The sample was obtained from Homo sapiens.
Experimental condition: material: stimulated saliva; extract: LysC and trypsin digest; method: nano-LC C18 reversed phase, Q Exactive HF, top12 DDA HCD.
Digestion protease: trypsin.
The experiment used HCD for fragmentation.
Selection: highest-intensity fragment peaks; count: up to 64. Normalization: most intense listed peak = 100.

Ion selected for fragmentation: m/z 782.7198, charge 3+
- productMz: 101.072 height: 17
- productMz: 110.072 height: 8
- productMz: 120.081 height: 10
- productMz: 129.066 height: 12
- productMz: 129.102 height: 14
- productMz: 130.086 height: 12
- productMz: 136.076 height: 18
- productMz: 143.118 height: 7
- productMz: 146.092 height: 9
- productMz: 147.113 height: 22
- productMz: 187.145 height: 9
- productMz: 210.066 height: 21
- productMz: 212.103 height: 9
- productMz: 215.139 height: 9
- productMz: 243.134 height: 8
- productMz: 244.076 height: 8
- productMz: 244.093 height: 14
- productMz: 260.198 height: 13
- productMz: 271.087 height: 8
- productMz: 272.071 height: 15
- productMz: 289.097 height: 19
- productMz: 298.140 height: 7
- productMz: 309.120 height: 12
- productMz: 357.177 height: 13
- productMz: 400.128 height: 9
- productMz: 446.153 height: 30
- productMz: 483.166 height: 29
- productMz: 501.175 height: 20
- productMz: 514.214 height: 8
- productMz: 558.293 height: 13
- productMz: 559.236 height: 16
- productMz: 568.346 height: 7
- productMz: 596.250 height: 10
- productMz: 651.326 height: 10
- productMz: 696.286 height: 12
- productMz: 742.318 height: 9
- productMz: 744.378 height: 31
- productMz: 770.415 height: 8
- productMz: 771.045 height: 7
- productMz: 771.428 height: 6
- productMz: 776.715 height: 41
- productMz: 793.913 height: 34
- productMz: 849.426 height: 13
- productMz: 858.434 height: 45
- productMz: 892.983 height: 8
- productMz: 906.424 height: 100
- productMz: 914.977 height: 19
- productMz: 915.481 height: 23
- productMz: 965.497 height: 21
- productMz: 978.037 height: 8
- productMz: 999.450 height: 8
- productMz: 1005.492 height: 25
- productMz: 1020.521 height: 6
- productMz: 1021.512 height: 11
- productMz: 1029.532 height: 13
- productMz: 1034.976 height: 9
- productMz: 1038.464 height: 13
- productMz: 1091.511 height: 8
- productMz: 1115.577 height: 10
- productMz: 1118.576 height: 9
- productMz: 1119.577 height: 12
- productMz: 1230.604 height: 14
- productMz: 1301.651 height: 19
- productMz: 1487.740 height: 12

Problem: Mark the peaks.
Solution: 147.113 = y1; 260.198 = y2; 1115.577 = y10; 558.293 = y10^2; 1230.604 = y11; 1301.651 = y12; 651.326 = y12^2; 1487.740 = y14; 744.378 = y14^2; 793.913 = y15^2; 858.434 = y16^2; 914.977 = y17^2; 965.497 = y18^2; 1029.532 = y19^2; 289.097 = b2; 129.102 = y1-18; 130.086 = y1-17; 770.415 = y7-17; 849.426 = y16-18^2; 1020.521 = y19-18^2; 271.087 = b2-18; 272.071 = b2-17; 400.128 = b3-17; 501.175 = b4-17; 742.318 = b6-18; 999.450 = b18-18^2; 1034.976 = b19-18^2; 1091.511 = b20-18^2; 101.072 = a1; 776.715 = precursor-18^3; 187.145 = int TL-28; 215.139 = int TL; 243.134 = int LQ(+0.98); 244.093 = int EN; 357.177 = int VADA; 915.481 = y17^2 iso1

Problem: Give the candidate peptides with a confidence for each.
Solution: QC(+57.02)QTLQ(+0.98)VSVADAEQRGENALK (prob. 99%)
Looks chimeric with: DSNELVPLSEDSMK, 2+, precursor 782.37. Ions: 446.153 = b4; 559.236 = b5; 696.286 = y6; 906.424 = y8; 1005.492 = y9; 1118.576 = y10